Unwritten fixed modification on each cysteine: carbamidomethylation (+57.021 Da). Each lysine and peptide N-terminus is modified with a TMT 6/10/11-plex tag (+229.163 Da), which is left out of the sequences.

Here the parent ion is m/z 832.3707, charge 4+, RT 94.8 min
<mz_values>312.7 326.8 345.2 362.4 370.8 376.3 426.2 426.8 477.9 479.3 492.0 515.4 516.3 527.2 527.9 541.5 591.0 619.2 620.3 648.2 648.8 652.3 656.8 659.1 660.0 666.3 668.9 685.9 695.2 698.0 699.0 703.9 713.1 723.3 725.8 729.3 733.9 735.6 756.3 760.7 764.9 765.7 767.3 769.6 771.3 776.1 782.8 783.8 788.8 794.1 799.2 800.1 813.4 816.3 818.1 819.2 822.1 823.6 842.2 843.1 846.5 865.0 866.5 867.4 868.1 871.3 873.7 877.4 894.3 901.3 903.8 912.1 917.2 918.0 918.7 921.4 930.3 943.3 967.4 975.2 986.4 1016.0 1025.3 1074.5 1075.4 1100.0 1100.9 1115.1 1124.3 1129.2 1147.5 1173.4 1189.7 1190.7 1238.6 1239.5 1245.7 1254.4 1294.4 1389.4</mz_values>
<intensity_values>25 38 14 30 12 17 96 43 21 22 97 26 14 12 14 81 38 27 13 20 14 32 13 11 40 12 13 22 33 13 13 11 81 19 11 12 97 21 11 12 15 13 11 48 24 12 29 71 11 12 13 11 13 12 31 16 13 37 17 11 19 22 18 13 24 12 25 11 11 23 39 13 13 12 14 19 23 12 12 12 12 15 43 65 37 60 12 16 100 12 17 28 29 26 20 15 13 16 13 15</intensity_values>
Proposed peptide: DLGHAQMVVDELFSSHSDLDS[Phospho]DSELDR
Conf.: 0.70
Alternative assignments: DLGHAQMVVDELFSSHSDLDSDS[Phospho]ELDR, 0.25
Same sequence; the site is what is uncertain.
Protein: Nuclear pore complex protein Nup133 (NUP133, Q8WUM0)
Location: 533-559
Taxon: Homo sapiens
Neutral mass: 3325.454 Da
Marked peaks for the leading candidate: y(5) 619.2, y(7) 901.3, y(9) 1129.2, y(14)++ 822.1, y(21)++ 1238.6, b(1) 345.2, b(3) 515.4, b(4) 652.3, b(4)++ 326.8, b(5) 723.3, b(5)++ 362.4, b(6)++ 426.2, b(7)++ 492.0, b(8)++ 541.5, b(9)++ 591.0, b(11)++ 713.1, b(12)++ 769.6, b(15)++ 930.3, b(17)+++ 695.2, b(22)+++ 903.8, y(15)-H3PO4++ 846.5, y(20)-H3PO4++ 1124.3, y(11)++ or b(16)+++ 666.3, y(5) isotope 620.3

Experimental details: The sample comes from Homo sapiens. Digestion: trypsin. Spectra from Orbitrap Fusion Lumos, fragmentation method CID. Fragment masses are of low resolution, good to about 0.5 m/z.